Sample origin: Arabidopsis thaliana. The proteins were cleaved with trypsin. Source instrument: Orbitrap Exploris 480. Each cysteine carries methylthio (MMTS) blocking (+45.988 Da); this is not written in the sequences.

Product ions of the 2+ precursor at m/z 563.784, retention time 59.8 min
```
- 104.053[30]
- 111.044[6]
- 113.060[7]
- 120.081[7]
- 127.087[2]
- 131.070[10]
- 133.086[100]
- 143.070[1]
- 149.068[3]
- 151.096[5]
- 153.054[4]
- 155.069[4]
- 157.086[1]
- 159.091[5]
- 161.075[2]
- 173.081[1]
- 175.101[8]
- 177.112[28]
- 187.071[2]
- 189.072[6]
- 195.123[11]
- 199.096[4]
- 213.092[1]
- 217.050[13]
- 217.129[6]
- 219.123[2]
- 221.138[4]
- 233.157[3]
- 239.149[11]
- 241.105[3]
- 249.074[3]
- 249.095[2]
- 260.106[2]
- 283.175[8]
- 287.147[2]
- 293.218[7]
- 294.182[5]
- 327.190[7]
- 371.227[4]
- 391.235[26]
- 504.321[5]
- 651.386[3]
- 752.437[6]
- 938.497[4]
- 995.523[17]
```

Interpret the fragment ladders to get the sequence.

The precursor appears at m/z 563.784 with charge 2+; its neutral mass is 1125.553 Da.

The y ladder begins at 19.018 (water plus a proton) and is read from the C-terminus:
y2 294.182: +275.164 = perhaps F + K (order unknown)
y3 391.235: +97.053 = P
y4 504.321: +113.086 = L/I
y5 651.386: +147.065 = F
y6 752.437: +101.051 = T
y? 938.497: +186.060 = perhaps W, or A + D, or E + G (order unknown)
y? 995.523: +57.026 = G
MH+ minus the last y ion: 131.04 = M

So far the sequence reads MG[gap 186.060]TFLP[gap 275.164], with masses in place of the unread parts. Each L may be isoleucine.

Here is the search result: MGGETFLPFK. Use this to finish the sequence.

186.060 Da is GE, whose residues add up to 186.064.
275.164 Da is FK, whose residues add up to 275.163.
Peptide mass: 1125.553 Da (calculated).

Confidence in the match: 0.99
Peak identities:
m/z 104.053: Imm-M
m/z 120.081: Imm-F
m/z 161.075: a2
m/z 189.072: b2
m/z 294.182: y2
m/z 391.235: y3
m/z 504.321: y4
m/z 651.386: y5
m/z 752.437: y6
m/z 938.497: y8
m/z 995.523: y9